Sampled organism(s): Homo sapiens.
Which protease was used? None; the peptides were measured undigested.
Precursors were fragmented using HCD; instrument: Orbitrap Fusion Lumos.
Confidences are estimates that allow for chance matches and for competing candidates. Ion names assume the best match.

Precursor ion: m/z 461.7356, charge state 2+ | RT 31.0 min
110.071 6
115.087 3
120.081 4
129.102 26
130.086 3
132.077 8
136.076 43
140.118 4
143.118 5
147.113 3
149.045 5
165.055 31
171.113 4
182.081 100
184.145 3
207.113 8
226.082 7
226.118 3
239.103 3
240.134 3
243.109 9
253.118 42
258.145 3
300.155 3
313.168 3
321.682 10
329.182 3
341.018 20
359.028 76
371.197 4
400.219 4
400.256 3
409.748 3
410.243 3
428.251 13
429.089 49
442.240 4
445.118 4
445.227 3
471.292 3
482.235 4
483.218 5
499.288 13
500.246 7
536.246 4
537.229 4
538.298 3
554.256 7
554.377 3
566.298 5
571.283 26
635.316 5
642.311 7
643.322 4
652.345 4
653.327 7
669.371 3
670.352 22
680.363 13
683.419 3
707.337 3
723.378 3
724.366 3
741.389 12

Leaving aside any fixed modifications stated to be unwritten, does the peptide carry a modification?
No modifications to list.

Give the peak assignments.
182.081 [y1 +Y], 253.118 [y2 +A], 680.363 [y6], 243.109 [b2 +NQ], 500.246 [b4 +KE], 571.283 [b5 +A], 670.352 [b6 +V], 741.389 [b7 +A], 226.082 [b2-NH3], 482.235 [b4-H2O], 483.218 [b4-NH3], 554.256 [b5-NH3], 652.345 [b6-H2O], 653.327 [b6-NH3], 723.378 [b7-H2O], 724.366 [b7-NH3], 143.118 [int(AV-CO)], 171.113 [int(AV)], 240.134 [int(KE-H2O)], 258.145 [int(KE)], 300.155 [int(EAV)], 329.182 [int(KEA)], 428.251 [int(KEAV)], 136.076 [imm(Y)]

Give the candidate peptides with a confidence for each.
NQKEAVAY
How sure: 99%

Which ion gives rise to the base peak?
m/z 182.081 is labelled y1, which refers to the last residue (Y), charge 1+.

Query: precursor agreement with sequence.
Theoretical m/z = 461.7351, thus error = +1.1 ppm.